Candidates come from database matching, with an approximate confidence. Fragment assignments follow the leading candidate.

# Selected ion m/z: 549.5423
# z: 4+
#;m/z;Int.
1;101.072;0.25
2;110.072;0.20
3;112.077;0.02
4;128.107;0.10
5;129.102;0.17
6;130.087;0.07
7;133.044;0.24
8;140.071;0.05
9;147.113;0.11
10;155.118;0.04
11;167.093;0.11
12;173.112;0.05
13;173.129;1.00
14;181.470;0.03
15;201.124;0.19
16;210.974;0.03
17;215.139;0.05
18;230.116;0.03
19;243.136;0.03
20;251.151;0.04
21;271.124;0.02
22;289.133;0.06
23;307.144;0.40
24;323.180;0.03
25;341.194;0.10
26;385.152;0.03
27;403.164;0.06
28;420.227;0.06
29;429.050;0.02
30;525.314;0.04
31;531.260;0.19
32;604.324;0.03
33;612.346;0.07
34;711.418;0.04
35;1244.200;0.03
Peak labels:
173.129 → a(2)
101.072 → Imm-Q
110.072 → Imm-H
201.124 → b(2)
129.102 → y(1)-18
147.113 → y(1)
341.194 → y(2)
612.346 → y(5)
130.087 → y(1)-17
215.139 → int LT
525.314 → y(4)
251.151 → int HL
711.418 → y(6)
243.136 → int LE
230.116 → int QT
Possible peptides:
#1 TVQTVLTHLENTM[Oxidation]VSAIH[Carbamidomethyl]K	toss-up, 40%
Measured neutral mass: 2194.140 Da

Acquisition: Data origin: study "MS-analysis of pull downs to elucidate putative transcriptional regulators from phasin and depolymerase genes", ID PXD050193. The sample under study is from Cupriavidus necator H16. Recorded for this sample: strain: Re2058/pCB113 (derived from H16); material: promoter pull-down eluate from crude protein extract; medium: mineral salts medium with canola oil and urea; treatment: promoter DNA pull-down. The proteins underwent trypsin digestion. MS/MS acquired on Q Exactive HF. These are deconvoluted peaks, so an ion of higher charge, the precursor included, can appear at its 1+ m/z.